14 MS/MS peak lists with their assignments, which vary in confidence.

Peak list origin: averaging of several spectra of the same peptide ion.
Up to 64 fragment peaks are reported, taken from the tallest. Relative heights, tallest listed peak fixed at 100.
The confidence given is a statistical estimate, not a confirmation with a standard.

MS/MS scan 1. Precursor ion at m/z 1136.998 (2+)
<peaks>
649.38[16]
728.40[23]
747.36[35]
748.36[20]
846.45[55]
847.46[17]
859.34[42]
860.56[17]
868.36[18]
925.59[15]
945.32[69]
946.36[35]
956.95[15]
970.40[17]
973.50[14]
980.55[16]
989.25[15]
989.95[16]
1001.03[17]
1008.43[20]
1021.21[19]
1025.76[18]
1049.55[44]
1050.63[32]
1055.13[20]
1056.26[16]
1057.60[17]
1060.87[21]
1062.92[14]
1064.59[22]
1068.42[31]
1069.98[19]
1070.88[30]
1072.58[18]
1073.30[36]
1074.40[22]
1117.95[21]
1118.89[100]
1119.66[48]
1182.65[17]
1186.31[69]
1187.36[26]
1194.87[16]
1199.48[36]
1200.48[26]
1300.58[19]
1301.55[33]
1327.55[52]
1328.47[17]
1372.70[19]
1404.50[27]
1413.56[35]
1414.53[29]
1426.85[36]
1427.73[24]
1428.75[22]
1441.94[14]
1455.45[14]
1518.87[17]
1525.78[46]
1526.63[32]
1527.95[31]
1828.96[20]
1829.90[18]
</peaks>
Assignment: [+28.0313]-GMNLGSSALNILQ[+0.9840]VVDSDT[+79.9663]DD (probable)
Peaks accounted for:
<peaks>
649.38[16] "unassigned"
728.40[23] "b8-H2O"
747.36[35] "y6"
748.36[20] "unassigned"
846.45[55] "y7"
847.46[17] "y7 13C"
859.34[42] "b9"
860.56[17] "unassigned"
868.36[18] "unassigned"
925.59[15] "unassigned"
945.32[69] "y8"
946.36[35] "y8 13C"
956.95[15] "unassigned"
970.40[17] "unassigned"
973.50[14] "b10"
980.55[16] "unassigned"
989.25[15] "unassigned"
989.95[16] "unassigned"
1001.03[17] "unassigned"
1008.43[20] "unassigned"
1021.21[19] "unassigned"
1025.76[18] "unassigned"
1049.55[44] "unassigned"
1050.63[32] "unassigned"
1055.13[20] "unassigned"
1056.26[16] "unassigned"
1057.60[17] "unassigned"
1060.87[21] "unassigned"
1062.92[14] "unassigned"
1064.59[22] "unassigned"
1068.42[31] "unassigned"
1069.98[19] "unassigned"
1070.88[30] "unassigned"
1072.58[18] "unassigned"
1073.30[36] "unassigned"
1074.40[22] "unassigned"
1117.95[21] "unassigned"
1118.89[100] "unassigned"
1119.66[48] "unassigned"
1182.65[17] "b12-NH3"
1186.31[69] "unassigned"
1187.36[26] "unassigned"
1194.87[16] "unassigned"
1199.48[36] "b12"
1200.48[26] "b12 13C"
1300.58[19] "y11"
1301.55[33] "unassigned"
1327.55[52] "unassigned"
1328.47[17] "unassigned"
1372.70[19] "unassigned"
1404.50[27] "unassigned"
1413.56[35] "unassigned"
1414.53[29] "unassigned"
1426.85[36] "unassigned"
1427.73[24] "unassigned"
1428.75[22] "unassigned"
1441.94[14] "unassigned"
1455.45[14] "unassigned"
1518.87[17] "unassigned"
1525.78[46] "unassigned"
1526.63[32] "unassigned"
1527.95[31] "y13"
1828.96[20] "unassigned"
1829.90[18] "unassigned"
</peaks>

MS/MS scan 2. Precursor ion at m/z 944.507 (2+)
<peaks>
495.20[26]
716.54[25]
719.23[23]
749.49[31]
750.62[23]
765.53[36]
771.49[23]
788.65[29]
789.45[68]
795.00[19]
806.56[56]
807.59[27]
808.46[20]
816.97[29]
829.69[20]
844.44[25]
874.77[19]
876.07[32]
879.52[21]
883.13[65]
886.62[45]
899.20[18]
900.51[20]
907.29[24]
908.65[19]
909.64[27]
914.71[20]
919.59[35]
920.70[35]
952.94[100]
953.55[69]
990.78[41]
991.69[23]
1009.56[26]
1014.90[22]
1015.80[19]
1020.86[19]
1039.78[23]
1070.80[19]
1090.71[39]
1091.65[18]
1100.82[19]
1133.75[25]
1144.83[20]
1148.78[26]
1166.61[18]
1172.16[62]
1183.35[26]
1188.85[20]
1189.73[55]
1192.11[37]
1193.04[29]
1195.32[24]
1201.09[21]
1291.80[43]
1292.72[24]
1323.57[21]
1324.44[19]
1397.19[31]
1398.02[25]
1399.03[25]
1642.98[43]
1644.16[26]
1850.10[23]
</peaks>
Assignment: AALDLIFEEGLEN[+0.9840]IIAR (confident)
Peaks accounted for:
<peaks>
495.20[26] "unassigned"
716.54[25] "y6"
719.23[23] "unassigned"
749.49[31] "unassigned"
750.62[23] "unassigned"
765.53[36] "unassigned"
771.49[23] "unassigned"
788.65[29] "unassigned"
789.45[68] "unassigned"
795.00[19] "unassigned"
806.56[56] "unassigned"
807.59[27] "unassigned"
808.46[20] "unassigned"
816.97[29] "y14²⁺"
829.69[20] "y7"
844.44[25] "unassigned"
874.77[19] "unassigned"
876.07[32] "unassigned"
879.52[21] "unassigned"
883.13[65] "unassigned"
886.62[45] "y8"
899.20[18] "unassigned"
900.51[20] "unassigned"
907.29[24] "unassigned"
908.65[19] "unassigned"
909.64[27] "unassigned"
914.71[20] "unassigned"
919.59[35] "unassigned"
920.70[35] "unassigned"
952.94[100] "unassigned"
953.55[69] "unassigned"
990.78[41] "unassigned"
991.69[23] "unassigned"
1009.56[26] "unassigned"
1014.90[22] "unassigned"
1015.80[19] "unassigned"
1020.86[19] "unassigned"
1039.78[23] "unassigned"
1070.80[19] "unassigned"
1090.71[39] "unassigned"
1091.65[18] "unassigned"
1100.82[19] "unassigned"
1133.75[25] "unassigned"
1144.83[20] "y10"
1148.78[26] "unassigned"
1166.61[18] "unassigned"
1172.16[62] "unassigned"
1183.35[26] "unassigned"
1188.85[20] "unassigned"
1189.73[55] "unassigned"
1192.11[37] "unassigned"
1193.04[29] "unassigned"
1195.32[24] "unassigned"
1201.09[21] "unassigned"
1291.80[43] "y11"
1292.72[24] "y11 13C"
1323.57[21] "unassigned"
1324.44[19] "unassigned"
1397.19[31] "unassigned"
1398.02[25] "unassigned"
1399.03[25] "unassigned"
1642.98[43] "b15"
1644.16[26] "b15 13C"
1850.10[23] "unassigned"
</peaks>

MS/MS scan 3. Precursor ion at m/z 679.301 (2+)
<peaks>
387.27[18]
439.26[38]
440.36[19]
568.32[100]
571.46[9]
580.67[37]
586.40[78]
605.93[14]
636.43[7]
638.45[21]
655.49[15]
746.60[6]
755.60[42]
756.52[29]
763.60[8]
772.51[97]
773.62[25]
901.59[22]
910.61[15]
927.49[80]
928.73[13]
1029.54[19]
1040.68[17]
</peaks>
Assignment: DTTLNGAVEQM[+15.9949]Y (confident)
Peaks accounted for:
<peaks>
387.27[18] "unassigned"
439.26[38] "y3-H2O"
440.36[19] "unassigned"
568.32[100] "y4-H2O"
571.46[9] "unassigned"
580.67[37] "unassigned"
586.40[78] "y4"
605.93[14] "unassigned"
636.43[7] "unassigned"
638.45[21] "unassigned"
655.49[15] "b7-H2O"
746.60[6] "unassigned"
755.60[42] "unassigned"
756.52[29] "unassigned"
763.60[8] "unassigned"
772.51[97] "b8"
773.62[25] "b8 13C"
901.59[22] "b9"
910.61[15] "unassigned"
927.49[80] "y8"
928.73[13] "unassigned"
1029.54[19] "b10"
1040.68[17] "y9"
</peaks>

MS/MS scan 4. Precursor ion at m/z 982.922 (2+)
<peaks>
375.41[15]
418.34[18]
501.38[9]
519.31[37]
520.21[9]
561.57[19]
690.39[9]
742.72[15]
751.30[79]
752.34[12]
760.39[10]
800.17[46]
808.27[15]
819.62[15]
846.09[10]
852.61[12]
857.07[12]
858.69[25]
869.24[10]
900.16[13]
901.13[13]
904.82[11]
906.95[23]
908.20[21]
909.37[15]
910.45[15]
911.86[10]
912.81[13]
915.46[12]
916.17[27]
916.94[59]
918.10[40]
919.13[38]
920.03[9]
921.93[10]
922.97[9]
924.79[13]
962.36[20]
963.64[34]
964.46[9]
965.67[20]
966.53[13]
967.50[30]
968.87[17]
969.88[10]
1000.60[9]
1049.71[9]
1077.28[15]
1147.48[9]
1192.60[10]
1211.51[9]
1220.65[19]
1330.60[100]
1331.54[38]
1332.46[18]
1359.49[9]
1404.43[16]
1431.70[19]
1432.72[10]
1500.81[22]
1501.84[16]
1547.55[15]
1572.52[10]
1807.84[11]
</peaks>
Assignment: [+28.0313]-EFLTSS[+79.9663]DEEEESVSIR (likely) or [+28.0313]-EFLTS[+79.9663]SDEEEESVSIR (unlikely)
The fragments leave the site open.
Peaks accounted for for the first candidate:
<peaks>
375.41[15] "y3"
418.34[18] "b3"
501.38[9] "b4-H2O"
519.31[37] "b4"
520.21[9] "b4 13C"
561.57[19] "y5"
690.39[9] "y6"
742.72[15] "unassigned"
751.30[79] "unassigned"
752.34[12] "unassigned"
760.39[10] "unassigned"
800.17[46] "unassigned"
808.27[15] "unassigned"
819.62[15] "y7"
846.09[10] "unassigned"
852.61[12] "unassigned"
857.07[12] "unassigned"
858.69[25] "unassigned"
869.24[10] "unassigned"
900.16[13] "unassigned"
901.13[13] "unassigned"
904.82[11] "unassigned"
906.95[23] "unassigned"
908.20[21] "unassigned"
909.37[15] "unassigned"
910.45[15] "unassigned"
911.86[10] "unassigned"
912.81[13] "unassigned"
915.46[12] "unassigned"
916.17[27] "unassigned"
916.94[59] "unassigned"
918.10[40] "unassigned"
919.13[38] "unassigned"
920.03[9] "unassigned"
921.93[10] "unassigned"
922.97[9] "unassigned"
924.79[13] "unassigned"
962.36[20] "unassigned"
963.64[34] "unassigned"
964.46[9] "unassigned"
965.67[20] "unassigned"
966.53[13] "unassigned"
967.50[30] "unassigned"
968.87[17] "unassigned"
969.88[10] "unassigned"
1000.60[9] "unassigned"
1049.71[9] "unassigned"
1077.28[15] "unassigned"
1147.48[9] "unassigned"
1192.60[10] "y10"
1211.51[9] "unassigned"
1220.65[19] "unassigned"
1330.60[100] "unassigned"
1331.54[38] "unassigned"
1332.46[18] "unassigned"
1359.49[9] "y11"
1404.43[16] "b11"
1431.70[19] "unassigned"
1432.72[10] "unassigned"
1500.81[22] "unassigned"
1501.84[16] "unassigned"
1547.55[15] "y13"
1572.52[10] "b13-H2O"
1807.84[11] "y15"
</peaks>

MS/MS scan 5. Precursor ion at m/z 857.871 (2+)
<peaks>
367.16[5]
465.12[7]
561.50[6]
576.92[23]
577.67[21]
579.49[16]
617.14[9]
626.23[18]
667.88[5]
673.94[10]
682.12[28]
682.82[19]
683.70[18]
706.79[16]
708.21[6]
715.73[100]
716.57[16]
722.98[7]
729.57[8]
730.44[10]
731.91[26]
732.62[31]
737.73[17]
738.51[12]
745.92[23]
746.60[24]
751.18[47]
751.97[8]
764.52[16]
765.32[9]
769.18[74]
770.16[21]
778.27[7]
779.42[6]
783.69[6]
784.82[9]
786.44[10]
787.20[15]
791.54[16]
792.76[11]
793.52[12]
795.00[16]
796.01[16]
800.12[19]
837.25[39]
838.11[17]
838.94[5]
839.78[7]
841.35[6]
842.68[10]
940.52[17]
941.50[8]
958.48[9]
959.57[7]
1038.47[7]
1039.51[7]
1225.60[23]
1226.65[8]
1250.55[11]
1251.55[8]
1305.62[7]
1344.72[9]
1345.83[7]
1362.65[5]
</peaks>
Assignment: [+28.0313]-GS[+79.9663]PDYGRGAS[+79.9663]PVAHK[+28.0313] (confident)
Peaks accounted for:
<peaks>
367.16[5] "b4-H3PO4"
465.12[7] "b4"
561.50[6] "y5-H2O"
576.92[23] "y11-H3PO4²⁺"
577.67[21] "unassigned"
579.49[16] "y5"
617.14[9] "unassigned"
626.23[18] "y11²⁺"
667.88[5] "unassigned"
673.94[10] "unassigned"
682.12[28] "unassigned"
682.82[19] "unassigned"
683.70[18] "unassigned"
706.79[16] "unassigned"
708.21[6] "unassigned"
715.73[100] "unassigned"
716.57[16] "unassigned"
722.98[7] "y13-H2O²⁺"
729.57[8] "y6-NH3"
730.44[10] "unassigned"
731.91[26] "y13²⁺"
732.62[31] "unassigned"
737.73[17] "unassigned"
738.51[12] "unassigned"
745.92[23] "unassigned"
746.60[24] "y6"
751.18[47] "unassigned"
751.97[8] "unassigned"
764.52[16] "unassigned"
765.32[9] "unassigned"
769.18[74] "unassigned"
770.16[21] "unassigned"
778.27[7] "unassigned"
779.42[6] "unassigned"
783.69[6] "unassigned"
784.82[9] "unassigned"
786.44[10] "unassigned"
787.20[15] "unassigned"
791.54[16] "unassigned"
792.76[11] "unassigned"
793.52[12] "unassigned"
795.00[16] "unassigned"
796.01[16] "unassigned"
800.12[19] "unassigned"
837.25[39] "unassigned"
838.11[17] "unassigned"
838.94[5] "unassigned"
839.78[7] "unassigned"
841.35[6] "b7"
842.68[10] "unassigned"
940.52[17] "unassigned"
941.50[8] "unassigned"
958.48[9] "unassigned"
959.57[7] "unassigned"
1038.47[7] "b10-H3PO4"
1039.51[7] "unassigned"
1225.60[23] "unassigned"
1226.65[8] "unassigned"
1250.55[11] "y11"
1251.55[8] "y11 13C"
1305.62[7] "b13-H3PO4"
1344.72[9] "unassigned"
1345.83[7] "unassigned"
1362.65[5] "unassigned"
</peaks>

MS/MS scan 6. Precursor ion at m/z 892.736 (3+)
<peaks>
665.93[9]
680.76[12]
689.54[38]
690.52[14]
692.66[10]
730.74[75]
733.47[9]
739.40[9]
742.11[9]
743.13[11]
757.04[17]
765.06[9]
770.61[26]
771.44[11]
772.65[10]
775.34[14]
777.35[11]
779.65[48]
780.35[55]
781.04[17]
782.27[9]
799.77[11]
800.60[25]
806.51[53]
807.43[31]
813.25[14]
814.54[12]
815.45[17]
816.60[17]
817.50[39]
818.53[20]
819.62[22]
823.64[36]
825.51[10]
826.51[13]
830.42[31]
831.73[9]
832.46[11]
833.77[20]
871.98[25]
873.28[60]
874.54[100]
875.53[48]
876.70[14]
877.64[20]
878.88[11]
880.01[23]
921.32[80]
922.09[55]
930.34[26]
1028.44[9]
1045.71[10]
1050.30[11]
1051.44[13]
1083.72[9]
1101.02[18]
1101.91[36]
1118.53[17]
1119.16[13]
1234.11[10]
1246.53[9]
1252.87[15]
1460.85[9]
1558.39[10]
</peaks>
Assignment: [+28.0313]-ASGES[+79.9663]SDSSTDLDVVSTIQNVWDK[+28.0313] (unlikely) or [+28.0313]-AS[+79.9663]GESSDSSTDLDVVSTIQNVWDK[+28.0313] (unlikely) or [+28.0313]-ASGESS[+79.9663]DSSTDLDVVSTIQNVWDK[+28.0313] (unlikely) or [+28.0313]-ASGESSDS[+79.9663]STDLDVVSTIQNVWDK[+28.0313] (unlikely)
The fragments leave the site open.
Peaks accounted for for the first candidate:
<peaks>
665.93[9] "unassigned"
680.76[12] "b13²⁺"
689.54[38] "y5"
690.52[14] "y5 13C"
692.66[10] "unassigned"
730.74[75] "b14²⁺ or b15-H3PO4²⁺"
733.47[9] "unassigned"
739.40[9] "unassigned"
742.11[9] "b7"
743.13[11] "unassigned"
757.04[17] "unassigned"
765.06[9] "unassigned"
770.61[26] "unassigned"
771.44[11] "unassigned"
772.65[10] "unassigned"
775.34[14] "unassigned"
777.35[11] "unassigned"
779.65[48] "b15²⁺"
780.35[55] "unassigned"
781.04[17] "unassigned"
782.27[9] "unassigned"
799.77[11] "unassigned"
800.60[25] "unassigned"
806.51[53] "unassigned"
807.43[31] "unassigned"
813.25[14] "unassigned"
814.54[12] "b16-H2O²⁺"
815.45[17] "unassigned"
816.60[17] "unassigned"
817.50[39] "y6"
818.53[20] "y6 13C"
819.62[22] "unassigned"
823.64[36] "b16²⁺"
825.51[10] "unassigned"
826.51[13] "unassigned"
830.42[31] "y14²⁺"
831.73[9] "unassigned"
832.46[11] "unassigned"
833.77[20] "unassigned"
871.98[25] "unassigned"
873.28[60] "unassigned"
874.54[100] "unassigned"
875.53[48] "unassigned"
876.70[14] "unassigned"
877.64[20] "unassigned"
878.88[11] "unassigned"
880.01[23] "unassigned"
921.32[80] "unassigned"
922.09[55] "unassigned"
930.34[26] "b18²⁺ or y7"
1028.44[9] "unassigned"
1045.71[10] "unassigned"
1050.30[11] "unassigned"
1051.44[13] "b20²⁺"
1083.72[9] "unassigned"
1101.02[18] "b21²⁺"
1101.91[36] "unassigned"
1118.53[17] "y9"
1119.16[13] "unassigned"
1234.11[10] "unassigned"
1246.53[9] "unassigned"
1252.87[15] "unassigned"
1460.85[9] "unassigned"
1558.39[10] "unassigned"
</peaks>

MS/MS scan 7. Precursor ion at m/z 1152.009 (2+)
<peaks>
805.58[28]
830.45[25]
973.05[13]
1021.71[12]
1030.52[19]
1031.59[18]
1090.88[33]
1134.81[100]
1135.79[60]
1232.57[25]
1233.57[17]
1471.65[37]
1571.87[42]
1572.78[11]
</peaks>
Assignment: [+28.0313]-VLS[+79.9663]HAVSES[+79.9663]DVSVHSTFASR (unlikely) or [+28.0313]-VLS[+79.9663]HAVS[+79.9663]ESDVSVHSTFASR (unlikely) or [+28.0313]-VLSHAVS[+79.9663]ES[+79.9663]DVSVHSTFASR (unlikely)
The fragments leave the site open.
Peaks accounted for for the first candidate:
<peaks>
805.58[28] "y7"
830.45[25] "unassigned"
973.05[13] "unassigned"
1021.71[12] "b18²⁺"
1030.52[19] "unassigned"
1031.59[18] "unassigned"
1090.88[33] "y10"
1134.81[100] "unassigned"
1135.79[60] "unassigned"
1232.57[25] "unassigned"
1233.57[17] "unassigned"
1471.65[37] "unassigned"
1571.87[42] "unassigned"
1572.78[11] "unassigned"
</peaks>

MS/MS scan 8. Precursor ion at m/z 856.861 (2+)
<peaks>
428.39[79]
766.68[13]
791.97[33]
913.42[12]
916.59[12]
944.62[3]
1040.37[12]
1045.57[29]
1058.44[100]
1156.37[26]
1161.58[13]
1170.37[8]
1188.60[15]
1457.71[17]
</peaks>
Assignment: [+28.0313]-EIS[+79.9663]DDEDEDEPK[+28.0313]K[+28.0313] (probable)
Peaks accounted for:
<peaks>
428.39[79] "y3"
766.68[13] "unassigned"
791.97[33] "unassigned"
913.42[12] "unassigned"
916.59[12] "y7"
944.62[3] "unassigned"
1040.37[12] "unassigned"
1045.57[29] "y8"
1058.44[100] "b9-H3PO4"
1156.37[26] "b9"
1161.58[13] "unassigned"
1170.37[8] "unassigned"
1188.60[15] "unassigned"
1457.71[17] "y12-H3PO4"
</peaks>

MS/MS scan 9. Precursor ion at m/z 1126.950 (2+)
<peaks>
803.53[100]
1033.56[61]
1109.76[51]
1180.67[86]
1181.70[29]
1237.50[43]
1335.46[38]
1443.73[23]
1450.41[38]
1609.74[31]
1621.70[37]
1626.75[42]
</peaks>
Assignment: [+28.0313]-S[+79.9663]FSVDS[+79.9663]DFFDDLGVTEEK[+28.0313] (possible) or [+28.0313]-SFS[+79.9663]VDS[+79.9663]DFFDDLGVTEEK[+28.0313] (unlikely)
The fragments leave the site open.
Peaks accounted for for the first candidate:
<peaks>
803.53[100] "y7"
1033.56[61] "y9"
1109.76[51] "unassigned"
1180.67[86] "y10"
1181.70[29] "y10 13C"
1237.50[43] "b10-H3PO4"
1335.46[38] "b10"
1443.73[23] "unassigned"
1450.41[38] "b11"
1609.74[31] "y13"
1621.70[37] "b14-H3PO4"
1626.75[42] "y14-H3PO4"
</peaks>

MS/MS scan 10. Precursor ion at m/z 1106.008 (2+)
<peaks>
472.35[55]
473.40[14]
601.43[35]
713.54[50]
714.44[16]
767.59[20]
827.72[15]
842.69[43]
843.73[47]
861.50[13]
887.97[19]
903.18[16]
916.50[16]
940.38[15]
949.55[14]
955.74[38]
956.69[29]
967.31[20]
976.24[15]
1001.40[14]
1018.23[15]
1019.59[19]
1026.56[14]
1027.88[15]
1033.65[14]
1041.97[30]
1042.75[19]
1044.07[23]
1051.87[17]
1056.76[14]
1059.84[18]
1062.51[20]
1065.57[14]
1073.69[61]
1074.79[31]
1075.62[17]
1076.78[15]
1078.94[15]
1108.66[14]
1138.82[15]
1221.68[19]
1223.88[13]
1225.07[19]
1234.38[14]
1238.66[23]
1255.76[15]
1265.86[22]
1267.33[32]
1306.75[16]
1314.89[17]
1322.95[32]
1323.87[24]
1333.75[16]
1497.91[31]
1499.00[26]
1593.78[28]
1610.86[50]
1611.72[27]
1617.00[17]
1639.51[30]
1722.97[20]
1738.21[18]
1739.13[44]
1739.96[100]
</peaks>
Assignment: ASNLEEDEGYFLELQ[+0.9840]PAER (probable)
Peaks accounted for:
<peaks>
472.35[55] "y4"
473.40[14] "y4 13C"
601.43[35] "y5"
713.54[50] "unassigned"
714.44[16] "unassigned"
767.59[20] "unassigned"
827.72[15] "unassigned"
842.69[43] "unassigned"
843.73[47] "y7"
861.50[13] "unassigned"
887.97[19] "unassigned"
903.18[16] "unassigned"
916.50[16] "unassigned"
940.38[15] "unassigned"
949.55[14] "unassigned"
955.74[38] "unassigned"
956.69[29] "y8"
967.31[20] "unassigned"
976.24[15] "unassigned"
1001.40[14] "unassigned"
1018.23[15] "unassigned"
1019.59[19] "unassigned"
1026.56[14] "unassigned"
1027.88[15] "unassigned"
1033.65[14] "unassigned"
1041.97[30] "unassigned"
1042.75[19] "unassigned"
1044.07[23] "unassigned"
1051.87[17] "unassigned"
1056.76[14] "unassigned"
1059.84[18] "unassigned"
1062.51[20] "unassigned"
1065.57[14] "unassigned"
1073.69[61] "unassigned"
1074.79[31] "unassigned"
1075.62[17] "unassigned"
1076.78[15] "unassigned"
1078.94[15] "unassigned"
1108.66[14] "b10"
1138.82[15] "unassigned"
1221.68[19] "unassigned"
1223.88[13] "unassigned"
1225.07[19] "unassigned"
1234.38[14] "unassigned"
1238.66[23] "b11-NH3"
1255.76[15] "b11"
1265.86[22] "unassigned"
1267.33[32] "unassigned"
1306.75[16] "unassigned"
1314.89[17] "unassigned"
1322.95[32] "unassigned"
1323.87[24] "y11"
1333.75[16] "unassigned"
1497.91[31] "b13"
1499.00[26] "b13 13C"
1593.78[28] "b14-NH3"
1610.86[50] "b14"
1611.72[27] "b14 13C"
1617.00[17] "unassigned"
1639.51[30] "unassigned"
1722.97[20] "b15-NH3"
1738.21[18] "unassigned"
1739.13[44] "unassigned"
1739.96[100] "b15"
</peaks>

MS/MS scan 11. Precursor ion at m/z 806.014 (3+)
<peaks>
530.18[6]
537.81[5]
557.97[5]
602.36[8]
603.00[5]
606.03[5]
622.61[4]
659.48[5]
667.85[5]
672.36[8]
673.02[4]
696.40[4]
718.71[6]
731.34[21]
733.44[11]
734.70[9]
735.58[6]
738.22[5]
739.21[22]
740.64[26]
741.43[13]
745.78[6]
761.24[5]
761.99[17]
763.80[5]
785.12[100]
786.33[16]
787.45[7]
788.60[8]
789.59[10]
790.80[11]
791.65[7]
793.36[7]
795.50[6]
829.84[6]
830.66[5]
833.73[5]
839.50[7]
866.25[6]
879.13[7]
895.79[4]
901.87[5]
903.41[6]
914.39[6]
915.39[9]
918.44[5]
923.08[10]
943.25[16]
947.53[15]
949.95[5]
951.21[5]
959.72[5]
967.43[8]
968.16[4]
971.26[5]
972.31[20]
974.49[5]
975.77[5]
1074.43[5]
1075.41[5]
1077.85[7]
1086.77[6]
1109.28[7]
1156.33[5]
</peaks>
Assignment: [+28.0313]-SRSEIN[+0.9840]DEDEAS[+79.9663]GEEELLEK[+28.0313] (probable)
Peaks accounted for:
<peaks>
530.18[6] "unassigned"
537.81[5] "unassigned"
557.97[5] "unassigned"
602.36[8] "unassigned"
603.00[5] "unassigned"
606.03[5] "unassigned"
622.61[4] "unassigned"
659.48[5] "y5"
667.85[5] "unassigned"
672.36[8] "unassigned"
673.02[4] "b12-H3PO4²⁺"
696.40[4] "unassigned"
718.71[6] "unassigned"
731.34[21] "unassigned"
733.44[11] "unassigned"
734.70[9] "unassigned"
735.58[6] "unassigned"
738.22[5] "unassigned"
739.21[22] "unassigned"
740.64[26] "unassigned"
741.43[13] "unassigned"
745.78[6] "unassigned"
761.24[5] "unassigned"
761.99[17] "unassigned"
763.80[5] "unassigned"
785.12[100] "unassigned"
786.33[16] "unassigned"
787.45[7] "unassigned"
788.60[8] "y6"
789.59[10] "unassigned"
790.80[11] "unassigned"
791.65[7] "unassigned"
793.36[7] "y13²⁺"
795.50[6] "unassigned"
829.84[6] "unassigned"
830.66[5] "unassigned"
833.73[5] "unassigned"
839.50[7] "unassigned"
866.25[6] "unassigned"
879.13[7] "unassigned"
895.79[4] "unassigned"
901.87[5] "unassigned"
903.41[6] "unassigned"
914.39[6] "unassigned"
915.39[9] "unassigned"
918.44[5] "unassigned"
923.08[10] "unassigned"
943.25[16] "unassigned"
947.53[15] "unassigned"
949.95[5] "unassigned"
951.21[5] "unassigned"
959.72[5] "unassigned"
967.43[8] "unassigned"
968.16[4] "unassigned"
971.26[5] "unassigned"
972.31[20] "unassigned"
974.49[5] "y8"
975.77[5] "unassigned"
1074.43[5] "unassigned"
1075.41[5] "unassigned"
1077.85[7] "unassigned"
1086.77[6] "unassigned"
1109.28[7] "unassigned"
1156.33[5] "unassigned"
</peaks>

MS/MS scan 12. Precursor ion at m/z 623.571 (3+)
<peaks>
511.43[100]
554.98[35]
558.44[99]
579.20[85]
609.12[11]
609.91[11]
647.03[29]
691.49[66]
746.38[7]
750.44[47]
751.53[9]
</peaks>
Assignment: [+42.0106]-S[+79.9663]DDEHHFESSDAGASK[+28.0313] (likely) or [+42.0106]-SDDEHHFES[+79.9663]SDAGASK[+28.0313] (unlikely) or [+42.0106]-SDDEHHFESS[+79.9663]DAGASK[+28.0313] (unlikely)
The fragments leave the site open.
Peaks accounted for for the first candidate:
<peaks>
511.43[100] "b8-H3PO4²⁺"
554.98[35] "b9-H3PO4²⁺"
558.44[99] "unassigned"
579.20[85] "unassigned"
609.12[11] "unassigned"
609.91[11] "unassigned"
647.03[29] "b10²⁺"
691.49[66] "b12-H3PO4²⁺"
746.38[7] "unassigned"
750.44[47] "y8"
751.53[9] "y8 13C"
</peaks>

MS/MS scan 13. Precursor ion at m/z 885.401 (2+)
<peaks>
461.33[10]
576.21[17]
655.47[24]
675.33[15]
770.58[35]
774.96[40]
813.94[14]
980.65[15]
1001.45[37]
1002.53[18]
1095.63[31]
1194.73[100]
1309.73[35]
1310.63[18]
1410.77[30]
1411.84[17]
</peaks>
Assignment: [+28.0313]-GVTIRVDPNDVDTSSS[+79.9663] (likely) or [+28.0313]-GVTIRVDPNDVDTSS[+79.9663]S (unlikely) or [+28.0313]-GVTIRVDPNDVDTS[+79.9663]SS (unlikely)
The fragments leave the site open.
Peaks accounted for for the first candidate:
<peaks>
461.33[10] "y4"
576.21[17] "y5"
655.47[24] "b12²⁺"
675.33[15] "y6"
770.58[35] "unassigned"
774.96[40] "unassigned"
813.94[14] "unassigned"
980.65[15] "b9"
1001.45[37] "y9"
1002.53[18] "y9 13C"
1095.63[31] "b10"
1194.73[100] "b11"
1309.73[35] "b12"
1310.63[18] "b12 13C"
1410.77[30] "b13"
1411.84[17] "b13 13C"
</peaks>

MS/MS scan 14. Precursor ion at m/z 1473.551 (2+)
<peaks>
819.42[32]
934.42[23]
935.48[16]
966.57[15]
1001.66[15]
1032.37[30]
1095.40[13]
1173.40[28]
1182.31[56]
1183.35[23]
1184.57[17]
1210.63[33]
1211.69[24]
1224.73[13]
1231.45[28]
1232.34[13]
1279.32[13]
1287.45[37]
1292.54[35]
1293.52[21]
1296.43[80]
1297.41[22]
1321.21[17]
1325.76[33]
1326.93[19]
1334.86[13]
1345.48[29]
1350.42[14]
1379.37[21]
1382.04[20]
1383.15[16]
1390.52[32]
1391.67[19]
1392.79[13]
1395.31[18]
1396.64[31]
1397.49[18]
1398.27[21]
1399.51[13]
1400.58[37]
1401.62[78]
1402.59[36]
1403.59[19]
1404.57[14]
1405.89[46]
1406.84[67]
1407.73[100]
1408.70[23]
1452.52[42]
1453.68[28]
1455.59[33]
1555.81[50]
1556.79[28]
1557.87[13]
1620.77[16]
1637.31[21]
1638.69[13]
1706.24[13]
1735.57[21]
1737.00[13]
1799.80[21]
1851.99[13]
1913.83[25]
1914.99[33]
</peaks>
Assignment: [+28.0313]-IDLDK[+28.0313]PEVEDDDDN[+0.9840]EDDDS[+79.9663]DDDDK[+28.0313] (confident)
Peaks accounted for:
<peaks>
819.42[32] "y7-H3PO4"
934.42[23] "y8-H3PO4"
935.48[16] "y8-H3PO4 13C"
966.57[15] "b8"
1001.66[15] "unassigned"
1032.37[30] "y8"
1095.40[13] "unassigned"
1173.40[28] "unassigned"
1182.31[56] "unassigned"
1183.35[23] "unassigned"
1184.57[17] "unassigned"
1210.63[33] "b10"
1211.69[24] "b10 13C"
1224.73[13] "unassigned"
1231.45[28] "y20²⁺"
1232.34[13] "unassigned"
1279.32[13] "unassigned"
1287.45[37] "unassigned"
1292.54[35] "unassigned"
1293.52[21] "unassigned"
1296.43[80] "unassigned"
1297.41[22] "unassigned"
1321.21[17] "unassigned"
1325.76[33] "b11"
1326.93[19] "b11 13C"
1334.86[13] "unassigned"
1345.48[29] "y22²⁺"
1350.42[14] "unassigned"
1379.37[21] "unassigned"
1382.04[20] "unassigned"
1383.15[16] "unassigned"
1390.52[32] "unassigned"
1391.67[19] "unassigned"
1392.79[13] "unassigned"
1395.31[18] "unassigned"
1396.64[31] "unassigned"
1397.49[18] "unassigned"
1398.27[21] "unassigned"
1399.51[13] "unassigned"
1400.58[37] "unassigned"
1401.62[78] "unassigned"
1402.59[36] "unassigned"
1403.59[19] "unassigned"
1404.57[14] "unassigned"
1405.89[46] "unassigned"
1406.84[67] "unassigned"
1407.73[100] "unassigned"
1408.70[23] "unassigned"
1452.52[42] "unassigned"
1453.68[28] "unassigned"
1455.59[33] "unassigned"
1555.81[50] "b13"
1556.79[28] "b13 13C"
1557.87[13] "unassigned"
1620.77[16] "unassigned"
1637.31[21] "unassigned"
1638.69[13] "y14-H3PO4"
1706.24[13] "unassigned"
1735.57[21] "unassigned"
1737.00[13] "unassigned"
1799.80[21] "b15"
1851.99[13] "unassigned"
1913.83[25] "unassigned"
1914.99[33] "b16"
</peaks>

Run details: The sample was taken from Arabidopsis thaliana. Fragmented using CID. Fragment m/z values are accurate only to about 0.5.